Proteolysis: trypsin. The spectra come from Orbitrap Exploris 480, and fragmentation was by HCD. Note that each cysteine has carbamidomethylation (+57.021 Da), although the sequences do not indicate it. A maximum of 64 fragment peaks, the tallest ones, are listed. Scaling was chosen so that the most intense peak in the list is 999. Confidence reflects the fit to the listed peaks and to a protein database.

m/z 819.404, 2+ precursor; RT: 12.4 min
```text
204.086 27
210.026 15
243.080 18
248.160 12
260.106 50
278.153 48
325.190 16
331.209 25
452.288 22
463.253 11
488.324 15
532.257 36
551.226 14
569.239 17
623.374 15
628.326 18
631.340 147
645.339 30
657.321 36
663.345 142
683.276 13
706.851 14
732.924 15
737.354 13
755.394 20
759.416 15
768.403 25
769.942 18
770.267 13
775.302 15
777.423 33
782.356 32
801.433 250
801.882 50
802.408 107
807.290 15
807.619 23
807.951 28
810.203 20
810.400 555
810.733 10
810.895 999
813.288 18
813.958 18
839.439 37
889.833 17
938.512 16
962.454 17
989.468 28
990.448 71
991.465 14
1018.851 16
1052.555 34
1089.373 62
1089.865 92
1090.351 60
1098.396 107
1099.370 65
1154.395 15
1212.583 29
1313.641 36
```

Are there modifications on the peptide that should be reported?
No, nothing to report.

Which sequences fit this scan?
1. QPVTCNVAHPATNTK: 99%

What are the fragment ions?
248.160	y(2)
325.190	b(3)
463.253	y(4)
569.239	b(5)-NH3
631.340	y(6)
657.321	y(12)++
683.276	b(6)-NH3
706.851	y(13)++
737.354	b(14)-H2O++
768.403	y(7)
782.356	b(7)-NH3
810.400	precursor-H2O++
810.895	precursor-NH3++
839.439	y(8)
938.512	y(9)
989.468	b(9)-H2O
990.448	b(9)-NH3
1052.555	y(10)
1212.583	y(11)
1313.641	y(12)